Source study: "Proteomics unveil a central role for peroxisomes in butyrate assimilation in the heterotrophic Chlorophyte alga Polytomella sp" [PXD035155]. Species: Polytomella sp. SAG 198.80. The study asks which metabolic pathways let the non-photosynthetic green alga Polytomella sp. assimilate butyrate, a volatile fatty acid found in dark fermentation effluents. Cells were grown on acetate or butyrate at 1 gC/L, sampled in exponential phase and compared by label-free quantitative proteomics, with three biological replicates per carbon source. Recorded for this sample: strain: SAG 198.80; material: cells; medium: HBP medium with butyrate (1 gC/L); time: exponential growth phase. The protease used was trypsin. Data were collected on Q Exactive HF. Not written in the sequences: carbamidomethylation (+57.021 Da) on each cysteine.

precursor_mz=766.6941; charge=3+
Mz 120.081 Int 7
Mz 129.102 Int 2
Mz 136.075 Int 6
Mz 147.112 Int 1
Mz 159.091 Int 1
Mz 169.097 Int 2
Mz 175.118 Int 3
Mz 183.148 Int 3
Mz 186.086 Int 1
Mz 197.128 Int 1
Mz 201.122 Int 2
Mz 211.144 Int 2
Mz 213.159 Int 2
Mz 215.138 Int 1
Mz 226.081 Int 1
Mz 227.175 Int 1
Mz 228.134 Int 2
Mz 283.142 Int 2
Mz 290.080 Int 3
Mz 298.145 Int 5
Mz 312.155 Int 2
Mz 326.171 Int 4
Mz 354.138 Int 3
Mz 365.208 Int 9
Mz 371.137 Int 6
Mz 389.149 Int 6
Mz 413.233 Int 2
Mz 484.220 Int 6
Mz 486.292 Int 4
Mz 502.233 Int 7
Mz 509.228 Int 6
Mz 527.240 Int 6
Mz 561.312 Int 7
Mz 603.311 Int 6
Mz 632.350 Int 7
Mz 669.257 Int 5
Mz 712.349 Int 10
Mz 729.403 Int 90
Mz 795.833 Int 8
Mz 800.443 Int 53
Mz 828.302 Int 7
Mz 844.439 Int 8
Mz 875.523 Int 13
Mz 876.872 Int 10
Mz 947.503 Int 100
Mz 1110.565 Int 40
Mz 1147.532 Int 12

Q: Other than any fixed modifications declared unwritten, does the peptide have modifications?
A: No.

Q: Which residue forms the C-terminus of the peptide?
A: Arginine (R).

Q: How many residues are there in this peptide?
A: A total of 19 residues.

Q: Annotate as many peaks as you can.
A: immonium F = 120.08 | immonium Y = 136.08 | immonium W = 159.09 | int(AP) = 169.10 | y1 = 175.12 | int(PL-CO) = 183.15 | int(LS) = 201.12 | int(PL) = 211.14 | int(VL) = 213.16 | b2 = 290.08 | int(PLD) = 326.17 | y6^2 = 365.21 | b3-H2O = 371.14 | b3 = 389.15 | b4-H2O = 484.22 | b4 = 502.23 | y4 = 561.31 | y5 = 632.35 | y6 = 729.40 | y7 = 800.44 | y8 = 947.50 | y9 = 1110.57

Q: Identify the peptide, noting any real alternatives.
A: ECVLCPLDNSYFAPAWLSR
Reliability: 99%

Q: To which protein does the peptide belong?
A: Uncharacterized protein (PPAR00522_LOCUS1802, A0A7S0UKM7, Polytomella parva), residues 33 to 51.

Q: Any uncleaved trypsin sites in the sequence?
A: Count: 0.

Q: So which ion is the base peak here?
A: The peak at m/z 947.503 is assigned to y8, which represents the last 8 residues (FAPAWLSR), charge 1+.